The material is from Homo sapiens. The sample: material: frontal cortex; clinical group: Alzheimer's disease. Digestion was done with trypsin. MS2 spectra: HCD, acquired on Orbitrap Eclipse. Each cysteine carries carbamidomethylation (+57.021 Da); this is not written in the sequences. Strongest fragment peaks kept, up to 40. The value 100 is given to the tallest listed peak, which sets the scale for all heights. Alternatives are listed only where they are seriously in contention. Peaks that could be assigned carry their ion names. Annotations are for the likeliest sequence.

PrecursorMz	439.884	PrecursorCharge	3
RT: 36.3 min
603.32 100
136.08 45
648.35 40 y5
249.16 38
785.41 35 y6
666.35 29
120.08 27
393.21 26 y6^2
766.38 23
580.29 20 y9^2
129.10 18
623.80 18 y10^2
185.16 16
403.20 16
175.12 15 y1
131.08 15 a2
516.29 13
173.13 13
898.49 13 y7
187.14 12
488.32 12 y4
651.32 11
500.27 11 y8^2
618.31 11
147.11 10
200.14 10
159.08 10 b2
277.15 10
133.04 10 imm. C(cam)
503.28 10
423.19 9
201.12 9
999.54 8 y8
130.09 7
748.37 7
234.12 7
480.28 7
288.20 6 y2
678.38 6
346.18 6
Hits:
1. ASCTLHCSILR, probability 99%
Elemental formula: C53H92N18O17S2; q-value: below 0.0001; Protein: Double C2-like domain-containing protein alpha (DOC2A, Q14183); Residues: 102-112; Taxon: Homo sapiens; Stretches of unproven order: S8-I9